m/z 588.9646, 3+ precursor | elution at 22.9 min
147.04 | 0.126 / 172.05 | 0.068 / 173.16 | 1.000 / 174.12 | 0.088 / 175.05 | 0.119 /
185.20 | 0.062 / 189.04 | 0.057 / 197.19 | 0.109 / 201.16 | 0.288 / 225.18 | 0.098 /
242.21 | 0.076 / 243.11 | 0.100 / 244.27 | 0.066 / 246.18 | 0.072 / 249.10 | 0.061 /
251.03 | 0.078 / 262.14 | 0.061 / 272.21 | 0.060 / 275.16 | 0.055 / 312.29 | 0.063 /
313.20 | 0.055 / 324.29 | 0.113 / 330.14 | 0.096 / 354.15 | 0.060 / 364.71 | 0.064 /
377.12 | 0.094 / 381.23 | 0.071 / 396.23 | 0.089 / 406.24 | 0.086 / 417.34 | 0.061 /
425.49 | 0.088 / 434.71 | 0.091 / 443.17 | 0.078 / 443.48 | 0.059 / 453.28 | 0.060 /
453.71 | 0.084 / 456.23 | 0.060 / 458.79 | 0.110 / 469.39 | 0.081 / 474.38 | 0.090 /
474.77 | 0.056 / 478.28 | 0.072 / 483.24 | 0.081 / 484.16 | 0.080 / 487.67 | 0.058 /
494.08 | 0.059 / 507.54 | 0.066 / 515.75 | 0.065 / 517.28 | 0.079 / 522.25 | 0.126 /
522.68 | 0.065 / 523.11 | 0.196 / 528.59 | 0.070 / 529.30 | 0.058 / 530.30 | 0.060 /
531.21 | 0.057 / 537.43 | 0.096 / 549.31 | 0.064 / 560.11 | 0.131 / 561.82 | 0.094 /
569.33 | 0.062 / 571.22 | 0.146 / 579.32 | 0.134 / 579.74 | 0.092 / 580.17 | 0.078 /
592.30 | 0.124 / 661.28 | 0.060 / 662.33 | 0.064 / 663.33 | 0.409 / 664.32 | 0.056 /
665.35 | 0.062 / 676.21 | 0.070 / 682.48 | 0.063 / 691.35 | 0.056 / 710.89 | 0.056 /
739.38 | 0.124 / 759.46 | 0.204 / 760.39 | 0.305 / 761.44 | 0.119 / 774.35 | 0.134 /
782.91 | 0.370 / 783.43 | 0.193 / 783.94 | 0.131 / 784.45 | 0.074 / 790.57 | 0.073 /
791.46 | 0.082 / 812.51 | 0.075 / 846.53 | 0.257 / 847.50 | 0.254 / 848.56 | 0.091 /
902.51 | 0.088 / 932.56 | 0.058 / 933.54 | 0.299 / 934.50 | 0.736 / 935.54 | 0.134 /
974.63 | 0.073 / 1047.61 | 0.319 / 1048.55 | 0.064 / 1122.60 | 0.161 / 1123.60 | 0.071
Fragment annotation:
  147.04 y1
  246.18 y2
  406.24 y3
  592.30 y5
  663.33 y6
  791.46 y7
  396.23 y7²⁺
  453.71 y8²⁺
  1122.60 y10
  561.82 y10²⁺
  682.48 y12²⁺
  710.89 y13²⁺
  474.38 y13³⁺
  739.38 y14²⁺
  782.91 y15²⁺
  560.11 y16³⁺
  201.16 b2
  530.30 b6
  974.63 b10
  760.39 b15²⁺
  173.16 a2
  664.32 y6 isotope
  1123.60 y10 isotope
Best hit: SLSGGKLSEDKAADC(+57.02)VK
P(correct): 99%
Close rivals: none found
Cleavages seen: 14 of 16; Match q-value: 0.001; Residues whose order the peaks leave open: S8-E9, A13-D14

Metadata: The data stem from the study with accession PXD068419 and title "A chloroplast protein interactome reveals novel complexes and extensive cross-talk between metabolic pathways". The biological material was derived from Chlamydomonas reinhardtii. Experimental condition: material: cells; genotype: expressing Venus-3xFLAG-tagged chloroplast protein; treatment: anti-FLAG affinity purification; medium: TP medium, air bubbling, 150 umol photons m-2 s-1 light; extract: FLAG pull-down eluate, in-gel tryptic digest. The proteins had been digested by trypsin. Instrument for these spectra: Orbitrap Fusion Lumos. Fragment tolerance: 0.5 m/z.